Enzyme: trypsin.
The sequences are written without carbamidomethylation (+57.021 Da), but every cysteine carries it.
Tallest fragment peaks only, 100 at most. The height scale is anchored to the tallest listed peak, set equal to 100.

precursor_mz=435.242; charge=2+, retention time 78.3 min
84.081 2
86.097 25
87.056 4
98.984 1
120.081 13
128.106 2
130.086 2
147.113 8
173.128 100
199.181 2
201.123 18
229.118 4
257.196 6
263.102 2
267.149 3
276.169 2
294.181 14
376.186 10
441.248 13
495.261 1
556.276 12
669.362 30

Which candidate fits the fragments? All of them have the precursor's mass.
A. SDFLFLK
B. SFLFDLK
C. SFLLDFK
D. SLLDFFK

D

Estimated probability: 99%
Explained peaks: immonium K-NH3 84.081, immonium L/I 86.097, immonium F 120.081, y1-NH3 130.086, y1 147.113, a2 173.128, b2 201.123, internal LD 229.118, internal DF 263.102, y2-H2O 276.169, y2 294.181, internal LDF 376.186, y3 441.248, y4 556.276, y5 669.362